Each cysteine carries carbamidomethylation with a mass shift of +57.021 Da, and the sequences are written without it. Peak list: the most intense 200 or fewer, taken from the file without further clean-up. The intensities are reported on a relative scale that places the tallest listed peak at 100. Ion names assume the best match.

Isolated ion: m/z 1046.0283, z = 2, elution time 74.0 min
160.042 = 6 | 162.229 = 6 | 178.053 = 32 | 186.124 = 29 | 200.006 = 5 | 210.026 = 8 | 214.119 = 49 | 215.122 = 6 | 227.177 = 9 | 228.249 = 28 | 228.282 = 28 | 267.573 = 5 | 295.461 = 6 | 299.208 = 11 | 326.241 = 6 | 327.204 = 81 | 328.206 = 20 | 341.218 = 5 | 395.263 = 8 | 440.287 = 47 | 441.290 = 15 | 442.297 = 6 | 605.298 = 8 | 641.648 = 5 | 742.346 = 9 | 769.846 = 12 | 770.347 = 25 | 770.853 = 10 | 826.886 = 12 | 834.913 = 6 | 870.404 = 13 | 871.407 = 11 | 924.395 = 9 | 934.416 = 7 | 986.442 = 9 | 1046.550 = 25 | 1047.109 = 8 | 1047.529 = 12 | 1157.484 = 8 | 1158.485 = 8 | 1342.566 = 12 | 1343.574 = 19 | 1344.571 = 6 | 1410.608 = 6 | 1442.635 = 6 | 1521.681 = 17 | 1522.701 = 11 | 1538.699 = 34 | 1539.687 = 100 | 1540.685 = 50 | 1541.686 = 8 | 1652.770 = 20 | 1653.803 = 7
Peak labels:
  327.204 b3
  214.119 b2
  440.287 b4
  1538.699 y15
  186.124 a2
  328.206 b3 isotope
  1343.574 y13 isotope
  441.290 b4 isotope
  870.404 y8
  1342.566 y13
  769.846 y15++
  299.208 a3
  871.407 y8 isotope
  227.177 int(LL)
  742.346 y6
  1157.484 y11
  1158.485 y11 isotope
  1344.571 y13 2nd isotope
  215.122 b2 isotope
  442.297 b4 2nd isotope
Matches:
* NVLLLPVGQGDDGAHSQNEK (fairly confident, 90%)
Modifications: none | Error: +1.3 ppm

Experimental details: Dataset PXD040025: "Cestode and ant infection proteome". The sample was taken from Temnothorax nylanderi. Proteins were subjected to digestion with trypsin. Spectra were recorded on Q Exactive HF using HCD fragmentation.